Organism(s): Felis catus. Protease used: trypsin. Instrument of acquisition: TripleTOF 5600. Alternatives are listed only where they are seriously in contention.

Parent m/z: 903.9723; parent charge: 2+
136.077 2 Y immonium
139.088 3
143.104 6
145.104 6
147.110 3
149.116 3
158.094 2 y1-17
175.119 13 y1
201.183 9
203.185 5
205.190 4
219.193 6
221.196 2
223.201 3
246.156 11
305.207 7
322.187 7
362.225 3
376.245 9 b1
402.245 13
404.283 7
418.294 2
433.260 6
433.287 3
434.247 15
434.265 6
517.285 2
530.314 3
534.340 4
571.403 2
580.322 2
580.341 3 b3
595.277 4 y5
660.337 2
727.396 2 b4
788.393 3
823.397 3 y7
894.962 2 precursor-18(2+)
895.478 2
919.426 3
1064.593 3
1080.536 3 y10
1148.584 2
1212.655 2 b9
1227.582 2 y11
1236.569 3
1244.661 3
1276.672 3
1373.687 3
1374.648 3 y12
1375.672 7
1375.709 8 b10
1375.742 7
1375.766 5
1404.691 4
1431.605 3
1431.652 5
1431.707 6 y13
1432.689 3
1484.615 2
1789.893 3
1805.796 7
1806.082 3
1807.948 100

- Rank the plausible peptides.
  (+304.21)-AGFFGTVVEYGAER
Probability: 0.90

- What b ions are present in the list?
  b1, b3, b4, b9 and b10.

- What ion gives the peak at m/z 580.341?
  That peak, m/z 580.341, is b3: the first 3 residues (AGF), charge 1+.

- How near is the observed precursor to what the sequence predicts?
  The m/z calculates to 903.9700, so the error is +2.5 ppm.

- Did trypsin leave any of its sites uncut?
  Count: 0.